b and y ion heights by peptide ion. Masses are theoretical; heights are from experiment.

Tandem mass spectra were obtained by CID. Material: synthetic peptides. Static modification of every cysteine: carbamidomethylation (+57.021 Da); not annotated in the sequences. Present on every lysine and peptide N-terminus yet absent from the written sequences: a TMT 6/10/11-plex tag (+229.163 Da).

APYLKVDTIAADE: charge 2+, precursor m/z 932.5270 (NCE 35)
301.207	6	b1
561.323	2	b3
565.871	5	b6^2
623.384	60	b7^2
652.369	5	y10^2
674.407	26	b4
730.450	42	b9^2
765.968	49	b10^2
782.427	1	y12^2
801.487	22	b11^2
859.000	100	b12^2
1031.665	3	b5
1130.734	2	b6
1190.647	3	y9
1245.761	4	b7
1303.731	2	y10
1346.808	1	b8
1459.892	1	b9
1563.847	14	y12

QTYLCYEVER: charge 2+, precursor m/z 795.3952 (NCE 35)
304.162	5	y2
358.229	48	b1
403.230	28	y3
459.276	24	b2
484.729	9	y7^2
532.273	7	y4
566.261	2	y8^2
616.784	2	y9^2
622.340	38	b3
695.336	22	y5
735.424	50	b4
855.367	39	y6
895.455	38	b5
968.451	36	y7
1058.518	24	b6
1131.514	45	y8
1187.560	84	b7
1232.562	100	y9
1286.629	29	b8
1415.671	77	b9

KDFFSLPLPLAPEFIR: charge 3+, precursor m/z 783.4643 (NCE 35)
282.661	2	y4^2
331.187	2	y5^2
351.731	38	b2^2
425.265	11	b3^2
435.271	7	y3
471.774	8	y8^2
498.800	20	b4^2
528.316	15	y9^2
542.316	48	b5^2
564.314	2	y4
576.842	10	y10^2
587.428	5	b1
598.858	80	b6^2
633.384	8	y11^2
647.384	28	b7^2
661.367	34	y5
676.900	8	y12^2
702.455	10	b2
703.926	100	b8^2
732.404	30	y6
750.435	13	y13^2
752.452	20	b9^2
808.994	20	b10^2
823.969	5	y14^2
844.513	31	b11^2
845.488	39	y7
849.523	8	b3
881.482	7	y15^2
893.039	3	b12^2
942.541	90	y8
957.561	7	b13^2
996.592	8	b4
1031.095	3	b14^2
1055.625	11	y9
1083.624	8	b5
1087.637	16	b15^2
1152.678	79	y10
1196.708	18	b6
1265.762	3	y11
1352.794	3	y12
1406.845	7	b8
1646.930	5	y14

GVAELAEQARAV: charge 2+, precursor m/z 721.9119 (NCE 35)
287.192	18	b1
345.224	3	y3
386.260	31	b2
416.262	7	y4
429.246	4	y8^2
457.297	21	b3
529.285	1	y10^2
544.320	42	y5
578.820	3	y11^2
586.340	75	b4
627.854	73	b10^2
663.372	100	b11^2
673.363	88	y6
699.424	59	b5
744.400	22	y7
770.461	57	b6
857.484	49	y8
899.504	66	b7
986.527	19	y9
1027.562	19	b8
1057.564	43	y10
1098.599	12	b9
1156.632	10	y11

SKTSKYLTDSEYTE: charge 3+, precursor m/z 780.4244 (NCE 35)
249.108	5	y2
412.171	2	y3
610.403	14	b5^2
628.246	12	y5
691.934	26	b6^2
743.273	5	y6
748.476	50	b7^2
799.000	10	b8^2
856.513	74	b9^2
900.030	17	b10^2
964.551	100	b11^2
1012.035	2	y13^2
1046.083	71	b12^2
1096.606	10	b13^2

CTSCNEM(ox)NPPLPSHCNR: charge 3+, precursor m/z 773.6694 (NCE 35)
289.162	2	y2
293.629	2	y4^2
385.672	15	y6^2
390.201	2	b1
442.214	1	y7^2
449.193	6	y3
490.740	1	y8^2
491.249	14	b2
539.267	100	y9^2
578.281	7	b3
586.251	5	y4
596.288	10	y10^2
669.806	13	y11^2
673.283	8	y5
734.327	7	y12^2
738.311	13	b4
770.336	2	y6
852.354	10	b5
883.420	3	y7
935.908	4	b14^2
980.473	27	y8
981.397	25	b6
1072.945	5	b16^2
1077.526	31	y9
1128.432	10	b7
1191.569	4	y10
1242.475	40	b8
1549.665	7	b11